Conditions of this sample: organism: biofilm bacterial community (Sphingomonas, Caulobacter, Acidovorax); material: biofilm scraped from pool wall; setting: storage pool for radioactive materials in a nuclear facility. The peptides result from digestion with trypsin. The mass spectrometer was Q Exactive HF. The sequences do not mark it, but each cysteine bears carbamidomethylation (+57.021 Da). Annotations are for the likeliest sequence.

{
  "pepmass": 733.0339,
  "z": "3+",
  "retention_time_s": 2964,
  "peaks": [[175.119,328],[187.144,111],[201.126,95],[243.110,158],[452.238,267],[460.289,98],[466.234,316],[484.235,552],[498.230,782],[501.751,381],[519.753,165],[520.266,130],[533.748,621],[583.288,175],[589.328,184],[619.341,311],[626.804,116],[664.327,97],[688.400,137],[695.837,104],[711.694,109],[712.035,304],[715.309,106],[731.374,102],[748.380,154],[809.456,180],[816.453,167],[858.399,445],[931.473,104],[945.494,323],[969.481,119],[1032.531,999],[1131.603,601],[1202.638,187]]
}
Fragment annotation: 175.119 is y1 +R | 460.289 is y4 +ALT | 589.328 is y5 +E | 688.400 is y6 +V | 816.453 is y7 +Q | 945.494 is y8 +E | 1032.531 is y9 +S | 1131.603 is y10 +V | 1202.638 is y11 +A | 858.399 is b6 | 498.230 is b7 2+ +H | 533.748 is b8 2+ +A | 583.288 is b9 2+ +V | 626.804 is b10 2+ +S
Call: YM(ox)RPFFHAVSEQVEALTR
P(correct): 99%
Modified residues: oxidation on M2
Precursor mass error: +0.6 ppm
Bond coverage: 10 of 17
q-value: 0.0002